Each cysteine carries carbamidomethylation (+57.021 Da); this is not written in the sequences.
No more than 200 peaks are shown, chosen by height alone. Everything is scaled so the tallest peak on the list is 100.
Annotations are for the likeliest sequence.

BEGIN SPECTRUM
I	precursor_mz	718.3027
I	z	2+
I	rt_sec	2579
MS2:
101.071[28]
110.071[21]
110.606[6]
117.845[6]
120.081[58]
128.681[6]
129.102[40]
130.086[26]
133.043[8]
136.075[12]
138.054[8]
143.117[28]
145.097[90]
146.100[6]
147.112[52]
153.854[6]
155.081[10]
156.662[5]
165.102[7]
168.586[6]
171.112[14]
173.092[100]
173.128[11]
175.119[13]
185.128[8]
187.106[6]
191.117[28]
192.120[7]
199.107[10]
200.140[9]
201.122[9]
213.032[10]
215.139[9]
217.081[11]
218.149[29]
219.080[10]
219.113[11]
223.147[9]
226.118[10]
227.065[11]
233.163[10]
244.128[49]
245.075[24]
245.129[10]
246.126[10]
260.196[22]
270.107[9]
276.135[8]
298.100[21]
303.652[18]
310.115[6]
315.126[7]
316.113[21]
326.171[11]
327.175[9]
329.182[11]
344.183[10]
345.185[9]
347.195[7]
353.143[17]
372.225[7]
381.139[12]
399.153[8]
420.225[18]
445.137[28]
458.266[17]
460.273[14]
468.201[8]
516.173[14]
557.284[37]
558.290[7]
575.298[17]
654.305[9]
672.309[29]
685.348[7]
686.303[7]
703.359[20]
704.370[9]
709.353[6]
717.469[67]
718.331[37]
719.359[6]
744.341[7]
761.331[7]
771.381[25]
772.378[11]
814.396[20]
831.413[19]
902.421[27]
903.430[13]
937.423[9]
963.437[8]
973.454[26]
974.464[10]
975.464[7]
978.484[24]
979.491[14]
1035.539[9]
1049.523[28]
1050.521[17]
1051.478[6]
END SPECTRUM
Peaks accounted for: 147.11 = y1 +K, 260.20 = y2 +L, 420.23 = y3 +C, 557.28 = y4 +H, 672.31 = y5 +D, 771.38 = y6 +V, 902.42 = y7 +M, 973.45 = y8 +A, 245.08 = b2 +ED, 316.11 = b3 +A, 129.10 = y1-H2O, 130.09 = y1-NH3, 654.31 = y5-H2O, 227.07 = b2-H2O, 298.10 = b3-H2O, 445.14 = b4-H2O, 516.17 = b5-H2O, 217.08 = a2, 686.30 = precursor-CH4SO++, 110.07 = Imm-H, 133.04 = Imm-C(cam), 558.29 = y4 iso1, 772.38 = y6 iso1, 903.43 = y7 iso1, 974.46 = y8 iso1, 975.46 = y8 iso2
Candidates, best first:
  EDAM(+15.99)AMVDHCLK (prob. 0.99)
Modifications: oxidation on M4 | Mass error: -2.3 ppm | Matched intensity: 31% | Bonds covered: 10 of 11 | Source protein: Matrin-3 (MATR3, P43243) | Observed mass: 1434.591 Da | Order taken from the database: E1-D2

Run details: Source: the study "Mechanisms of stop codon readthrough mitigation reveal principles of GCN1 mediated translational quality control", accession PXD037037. Organisms in this study: Caenorhabditis elegans and Homo sapiens. Cleaved with trypsin. Instrument: Q Exactive HF; fragmentation: HCD.